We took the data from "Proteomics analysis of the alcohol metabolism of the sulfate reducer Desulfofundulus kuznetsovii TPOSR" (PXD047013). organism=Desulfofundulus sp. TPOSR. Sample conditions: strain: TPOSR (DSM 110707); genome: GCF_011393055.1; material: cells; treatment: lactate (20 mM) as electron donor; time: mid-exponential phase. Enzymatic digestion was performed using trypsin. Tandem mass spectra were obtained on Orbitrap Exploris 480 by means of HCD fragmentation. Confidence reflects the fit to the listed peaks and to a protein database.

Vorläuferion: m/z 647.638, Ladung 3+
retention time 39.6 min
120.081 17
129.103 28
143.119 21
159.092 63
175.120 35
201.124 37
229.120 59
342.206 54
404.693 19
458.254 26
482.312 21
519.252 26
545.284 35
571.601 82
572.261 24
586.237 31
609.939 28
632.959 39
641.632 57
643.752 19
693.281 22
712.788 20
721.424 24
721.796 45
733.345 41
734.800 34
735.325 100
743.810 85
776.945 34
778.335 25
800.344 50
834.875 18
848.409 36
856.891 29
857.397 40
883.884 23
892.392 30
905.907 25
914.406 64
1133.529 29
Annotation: y(1)+ +R at 175.12, y(3)+ +PW at 458.25, y(4)+ +S at 545.28, y(6)+ +GM at 733.35, y(12)+ at 1133.53, y(13)++ +D[Cation:Ca] at 643.75, y(14)++ +V at 693.28, y(15)++ +T at 743.81, y(16)++ +L at 800.34, y(17)++ +L at 856.89, y(17)+++ at 571.60, y(18)++ +D at 914.41, y(18)+++ at 609.94, b(2)+ +LD at 229.12, b(3)+ +L at 342.21, y(15)-H2O++ at 734.80, y(18)-NH3++ at 905.91, a(2)+ at 201.12, precursor-H2O+++ at 641.63, Imm-W at 159.09, y(17)++ isotope at 857.40
Plausible peptides: {"LDLLTVDGAGGGTGMSPWR plus a calcium ion in place of two protons (+37.947 Da), site not determined": "fairly high, 90%"}